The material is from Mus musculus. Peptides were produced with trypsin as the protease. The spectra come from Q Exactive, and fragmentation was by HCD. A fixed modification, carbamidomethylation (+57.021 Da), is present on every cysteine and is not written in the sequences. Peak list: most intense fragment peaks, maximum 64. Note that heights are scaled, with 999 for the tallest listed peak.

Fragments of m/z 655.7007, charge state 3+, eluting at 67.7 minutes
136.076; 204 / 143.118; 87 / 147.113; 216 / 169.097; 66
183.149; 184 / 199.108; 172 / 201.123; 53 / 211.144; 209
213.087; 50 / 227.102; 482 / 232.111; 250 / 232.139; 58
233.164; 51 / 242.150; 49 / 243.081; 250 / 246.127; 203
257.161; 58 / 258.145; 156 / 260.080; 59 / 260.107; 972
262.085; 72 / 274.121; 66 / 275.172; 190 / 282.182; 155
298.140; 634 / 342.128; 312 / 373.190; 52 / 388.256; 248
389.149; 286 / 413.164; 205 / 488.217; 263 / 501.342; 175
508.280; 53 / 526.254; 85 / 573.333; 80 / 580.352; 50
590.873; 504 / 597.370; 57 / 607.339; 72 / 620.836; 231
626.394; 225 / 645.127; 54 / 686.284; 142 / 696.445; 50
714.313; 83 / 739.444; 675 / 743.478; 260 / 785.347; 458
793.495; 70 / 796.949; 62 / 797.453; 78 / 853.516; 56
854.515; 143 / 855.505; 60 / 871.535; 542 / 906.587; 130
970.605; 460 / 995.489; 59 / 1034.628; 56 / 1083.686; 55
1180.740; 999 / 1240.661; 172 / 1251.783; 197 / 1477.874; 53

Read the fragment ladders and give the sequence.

The 3+ precursor at m/z 655.7007 corresponds to a neutral mass of 1964.080 Da.

Beginning at water plus a proton (19.018), read the y ions from the C-terminus:
y1 147.113: +128.095 = K
y2 275.172: +128.059 = Q
y3 388.256: +113.084 = L/I
y4 501.342: +113.086 = L/I
y? 743.478: +242.136 = a mass that would fit E + L/I, or K + N
y? 871.535: +128.057 = Q
y? 970.605: +99.070 = V
y? 1083.686: +113.081 = L/I
y? 1180.740: +97.054 = P
y? 1251.783: +71.043 = A
y? 1477.874: +226.091 = a mass that would fit E + P
Gap between the last y ion and the whole peptide (MH+): 487.21 = a gap, not read here

Start at 1.007 (a proton) and follow the b series from the N-terminus:
b2 260.107: +259.100 = a mass that would fit C(+57.02) + V, or M + Q
b3 373.190: +113.083 = L/I
b4 488.217: +115.027 = D
b6 714.313: +226.096 = a mass that would fit E + P
b7 785.347: +71.034 = A
b9 995.489: +210.142 = a mass that would fit L/I + P

Sequence with mass gaps: <259.100>LD<226.096>APLVQ<242.136>LLQK. I and L are not distinguished.

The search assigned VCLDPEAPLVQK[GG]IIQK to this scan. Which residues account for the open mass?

VC[Carbamidomethyl] accounts for the 259.100 gap (calc. 259.099).
PE accounts for the 226.096 gap (calc. 226.095).
K[GG] accounts for the 242.136 gap (calc. 242.138).
The whole peptide comes to 1964.076 Da, against 1964.080 measured.

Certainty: high, 99%
Assigned peaks: 147.113: y1, 169.097: int. AP, 183.149: int. PL-CO, 199.108: int. PE-CO, 211.144: int. PL, 213.087: int. DP, 227.102: int. PE, 232.111: a2, 242.150: int. IQ, 246.127: int. CL-CO, 257.161: y2-H2O, 258.145: y2-NH3, 260.107: b2, 274.121: int. CL, 275.172: y2, 282.182: int. APL, 298.140: int. PEA, 342.128: int. DPE, 373.190: b3, 388.256: y3, 389.149: int. CLD, 413.164: int. DPEA, 488.217: b4, 501.342: y4, 508.280: int. PEAPL, 590.873: y9++, 597.370: int. QK[GG]II, 626.394: y10++, 714.313: b6, 739.444: y12++, 743.478: y5, 785.347: b7, 793.495: int. PLVQK[GG]I, 796.949: y13++, 797.453: y13++ 13C, 854.515: y6-NH3, 871.535: y6, 970.605: y7, 995.489: b9, 1083.686: y8, 1180.740: y9, 1251.783: y10, 1477.874: y12